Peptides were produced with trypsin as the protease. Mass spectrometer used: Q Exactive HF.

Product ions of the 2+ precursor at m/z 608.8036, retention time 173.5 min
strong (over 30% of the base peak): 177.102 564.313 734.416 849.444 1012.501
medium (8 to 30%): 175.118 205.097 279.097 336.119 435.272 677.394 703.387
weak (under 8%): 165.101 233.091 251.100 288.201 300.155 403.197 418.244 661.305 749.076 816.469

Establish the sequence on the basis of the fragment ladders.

At charge 2+, a precursor m/z of 608.8036 gives a neutral mass of 1215.593 Da.

y series, C-terminal residue first, counted from water plus a proton (19.018):
y1 175.118: +156.100 = R
y2 288.201: +113.083 = L/I
y3 435.272: +147.071 = F
y4 564.313: +129.041 = E
y5 677.394: +113.081 = L/I
y6 734.416: +57.022 = G
y7 849.444: +115.028 = D
y8 1012.501: +163.057 = Y
Spacing between the final y ion and MH+: 204.10 = a gap, perhaps F + G

Result: (204.10 Da)YDGLEFLR, incomplete where a mass is shown. Mass does not tell L from I, so L stands for either.

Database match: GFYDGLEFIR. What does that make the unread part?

204.10: GF, 204.090 by calculation
Calculated mass 1215.592 Da; observed 1215.593 Da.

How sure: confident, 99%
Identified fragments: 175.118 is y1, 177.102 is a2, 205.097 is b2, 251.100 is internal YD-CO, 279.097 is internal YD, 288.201 is y2, 300.155 is internal GLE, 336.119 is internal YDG, 418.244 is y3-NH3, 435.272 is y3, 564.313 is y4, 677.394 is y5, 734.416 is y6, 849.444 is y7, 1012.501 is y8